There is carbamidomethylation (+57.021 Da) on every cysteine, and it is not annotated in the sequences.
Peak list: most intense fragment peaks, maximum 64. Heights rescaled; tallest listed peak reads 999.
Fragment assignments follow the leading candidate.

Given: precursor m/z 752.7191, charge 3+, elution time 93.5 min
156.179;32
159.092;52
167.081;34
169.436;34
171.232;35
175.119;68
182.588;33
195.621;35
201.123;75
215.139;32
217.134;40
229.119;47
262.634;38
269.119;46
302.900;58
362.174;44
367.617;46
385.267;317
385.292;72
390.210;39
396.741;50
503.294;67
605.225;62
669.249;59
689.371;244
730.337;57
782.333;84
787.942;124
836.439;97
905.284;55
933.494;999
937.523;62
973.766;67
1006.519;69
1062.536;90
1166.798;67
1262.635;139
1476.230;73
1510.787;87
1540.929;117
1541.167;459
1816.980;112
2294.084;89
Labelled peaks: immonium W 159.092; y1 175.119; a2 201.123; int. LT 215.139; b2 229.119; y3 390.210; y4 503.294; y5 689.371; b7 782.333; y6 836.439; y7 933.494; y8 1062.536
Suggested sequence: IDFGDYALVSLEPFWLTNR
Estimated probability: 0.99
Matched intensity: 42%
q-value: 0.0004
Observed mass: 2255.135 Da
Stretches of unproven order: I1-D2, F3-A7, L8-L11, T17-N18

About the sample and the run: Recorded for this sample: organism: Treponema phagedenis; material: cell pellet. Proteins were cut into peptides with trypsin. Spectra from Q Exactive.